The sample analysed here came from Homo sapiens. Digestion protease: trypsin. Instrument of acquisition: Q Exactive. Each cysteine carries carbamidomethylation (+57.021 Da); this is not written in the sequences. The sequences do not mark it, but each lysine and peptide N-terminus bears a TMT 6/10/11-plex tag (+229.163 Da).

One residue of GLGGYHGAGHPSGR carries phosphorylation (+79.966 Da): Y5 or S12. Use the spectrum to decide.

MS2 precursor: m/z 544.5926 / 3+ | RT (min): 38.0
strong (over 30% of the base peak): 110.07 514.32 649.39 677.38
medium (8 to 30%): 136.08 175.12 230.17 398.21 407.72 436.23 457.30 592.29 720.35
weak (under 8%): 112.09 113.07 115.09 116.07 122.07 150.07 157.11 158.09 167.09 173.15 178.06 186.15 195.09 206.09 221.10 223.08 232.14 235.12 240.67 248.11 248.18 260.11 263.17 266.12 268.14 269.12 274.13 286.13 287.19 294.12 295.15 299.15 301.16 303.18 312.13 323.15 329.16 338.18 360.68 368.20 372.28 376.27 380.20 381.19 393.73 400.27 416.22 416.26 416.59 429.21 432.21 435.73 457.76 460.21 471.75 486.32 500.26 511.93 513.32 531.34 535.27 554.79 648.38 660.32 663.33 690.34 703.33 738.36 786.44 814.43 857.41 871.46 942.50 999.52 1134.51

b6++ at 407.72, b7++ at 436.23 and b5 at 677.38: consistent with S12, not with Y5. The modification is placed on S12, which gives GLGGYHGAGHPS[+79.9663]GR.

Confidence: 99%
Peak annotations: 175.12 -> y1, 232.14 -> y2, 287.19 -> b1, 400.27 -> b2, 457.30 -> b3, 514.32 -> b4, 677.38 -> b5, 814.43 -> b6, 407.72 -> b6++, 871.46 -> b7, 436.23 -> b7++, 942.50 -> b8, 471.75 -> b8++, 999.52 -> b9, 500.26 -> b9++, 157.11 -> y1-H2O, 158.09 -> y1-NH3, 301.16 -> y3-H3PO4, 398.21 -> y4-H3PO4, 535.27 -> y5-H3PO4, 268.14 -> y5-H3PO4++, 592.29 -> y6-H3PO4, 663.33 -> y7-H3PO4, 720.35 -> y8-H3PO4, 360.68 -> y8-H3PO4++, 857.41 -> y9-H3PO4, 429.21 -> y9-H3PO4++, 1134.51 -> y12-H3PO4, 372.28 -> a2, 486.32 -> a4, 649.39 -> a5, 786.44 -> a6, 511.93 -> p-H3PO4+++, 167.09 -> int HG-CO, 195.09 -> int HG, 235.12 -> int HP, 266.12 -> int HGA, 323.15 -> int HGAG, 110.07 -> imm H, 112.09 -> imm R-NH3, 136.08 -> imm Y, 230.17 -> cleaved tag